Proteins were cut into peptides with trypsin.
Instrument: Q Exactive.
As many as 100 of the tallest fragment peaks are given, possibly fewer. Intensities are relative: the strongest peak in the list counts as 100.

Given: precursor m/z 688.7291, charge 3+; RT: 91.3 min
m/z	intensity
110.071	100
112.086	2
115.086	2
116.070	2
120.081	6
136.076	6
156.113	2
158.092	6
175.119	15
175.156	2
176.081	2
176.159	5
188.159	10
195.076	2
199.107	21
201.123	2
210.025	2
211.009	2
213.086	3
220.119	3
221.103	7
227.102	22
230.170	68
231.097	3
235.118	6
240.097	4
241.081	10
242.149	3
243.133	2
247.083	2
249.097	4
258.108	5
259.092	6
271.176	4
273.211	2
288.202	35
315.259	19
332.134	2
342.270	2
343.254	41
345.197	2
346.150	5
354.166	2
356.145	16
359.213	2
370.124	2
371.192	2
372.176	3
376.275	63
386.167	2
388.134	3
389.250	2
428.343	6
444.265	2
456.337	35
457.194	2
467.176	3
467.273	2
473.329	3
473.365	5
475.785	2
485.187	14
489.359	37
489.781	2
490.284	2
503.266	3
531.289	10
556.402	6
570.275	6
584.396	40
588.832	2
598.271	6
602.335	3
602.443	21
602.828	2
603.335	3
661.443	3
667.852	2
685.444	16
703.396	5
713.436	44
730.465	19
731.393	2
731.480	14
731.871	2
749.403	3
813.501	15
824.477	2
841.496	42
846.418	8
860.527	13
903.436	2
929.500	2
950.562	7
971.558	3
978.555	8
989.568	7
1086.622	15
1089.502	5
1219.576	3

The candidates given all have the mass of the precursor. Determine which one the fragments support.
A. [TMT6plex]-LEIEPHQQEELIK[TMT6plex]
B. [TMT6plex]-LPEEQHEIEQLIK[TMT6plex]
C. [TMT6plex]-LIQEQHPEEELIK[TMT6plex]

C fits best. Count the b and y ions that match: 8 for A, 6 for B and 16 for C.

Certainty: 0.99
Assignments:
immonium H: 110.071
int. PE-CO: 199.107
int. PE: 227.102
intact tag: 230.170
int. EE-CO: 231.097
int. HP: 235.118
int. QE-H2O: 240.097
int. EE-H2O: 241.081
int. IQ: 242.149
int. EL: 243.133
int. QE: 258.108
int. EE: 259.092
a1: 315.259
b1: 343.254
int. EEL-H2O: 354.166
int. PEE: 356.145
int. EEE-H2O: 370.124
int. IQE: 371.192
int. EEL: 372.176
y1: 376.275
int. QEQ: 386.167
int. EEE: 388.134
a2: 428.343
b2: 456.337
int. PEEE: 485.187
y2: 489.359
b6++: 489.781
b6++ iso1: 490.284
a3: 556.402
b3: 584.396
int. PEEEL: 598.271
y3: 602.443
b8++: 602.828
y8-H2O++: 603.335
a4: 685.444
b4: 713.436
y4: 731.480
b10++: 731.871
a5: 813.501
b5-NH3: 824.477
b5: 841.496
y5: 860.527
a6: 950.562
y6-H2O: 971.558
b6: 978.555
y6: 989.568
y7: 1086.622